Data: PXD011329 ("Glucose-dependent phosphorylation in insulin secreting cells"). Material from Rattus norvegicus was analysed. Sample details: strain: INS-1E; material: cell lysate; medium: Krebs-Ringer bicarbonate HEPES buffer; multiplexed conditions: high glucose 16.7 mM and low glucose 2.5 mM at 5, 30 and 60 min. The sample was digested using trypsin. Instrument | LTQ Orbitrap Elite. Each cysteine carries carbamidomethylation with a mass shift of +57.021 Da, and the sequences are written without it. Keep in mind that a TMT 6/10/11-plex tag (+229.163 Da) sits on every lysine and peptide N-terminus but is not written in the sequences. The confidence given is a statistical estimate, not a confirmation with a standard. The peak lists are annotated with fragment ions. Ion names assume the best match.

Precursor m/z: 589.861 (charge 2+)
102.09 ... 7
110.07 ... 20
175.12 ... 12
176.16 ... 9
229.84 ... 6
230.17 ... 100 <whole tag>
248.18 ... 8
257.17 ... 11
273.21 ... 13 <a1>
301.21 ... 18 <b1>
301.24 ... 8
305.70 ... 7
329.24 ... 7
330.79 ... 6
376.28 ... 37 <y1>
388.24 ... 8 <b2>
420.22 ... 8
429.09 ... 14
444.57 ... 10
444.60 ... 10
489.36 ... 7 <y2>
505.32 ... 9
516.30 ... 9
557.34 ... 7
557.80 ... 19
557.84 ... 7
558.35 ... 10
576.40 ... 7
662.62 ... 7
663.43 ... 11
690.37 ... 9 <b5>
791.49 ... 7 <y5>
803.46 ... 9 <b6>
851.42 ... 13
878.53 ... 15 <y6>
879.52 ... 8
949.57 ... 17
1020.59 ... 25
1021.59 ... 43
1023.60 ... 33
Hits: {"ASSSQLK": "about even", "ASSSQIK": "about even"}
I/L variants: identical fragment masses.
Measured neutral mass: 1177.707 Da